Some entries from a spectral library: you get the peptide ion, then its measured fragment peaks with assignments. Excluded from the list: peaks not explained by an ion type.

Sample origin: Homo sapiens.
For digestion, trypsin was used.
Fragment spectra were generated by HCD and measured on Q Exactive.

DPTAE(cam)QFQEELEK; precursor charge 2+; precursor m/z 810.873
102.055 16 E immonium
120.081 52 F immonium
129.102 50 y1-H2O
130.086 25 y1-NH3
145.097 25 internal TA-CO
147.113 54 y1
155.082 13 internal TA-H2O
173.092 19 internal TA
185.092 89 a2
195.077 14 b2-H2O
213.087 61 b2
258.107 26 internal AE(cam)
258.145 28 y2-H2O
276.159 27 y2
296.124 100 b3-H2O
314.135 90 b3
367.161 61 b4-H2O
385.170 30 b4
389.240 28 y3
518.281 17 y4
571.234 35 b5
647.321 25 y5
699.291 18 b6
775.385 28 y6
922.451 50 y7
1033.479 19 y8-NH3
1050.509 38 y8
1236.573 64 y9
1307.610 55 y10
1408.655 27 y11
Chance of being right: 90%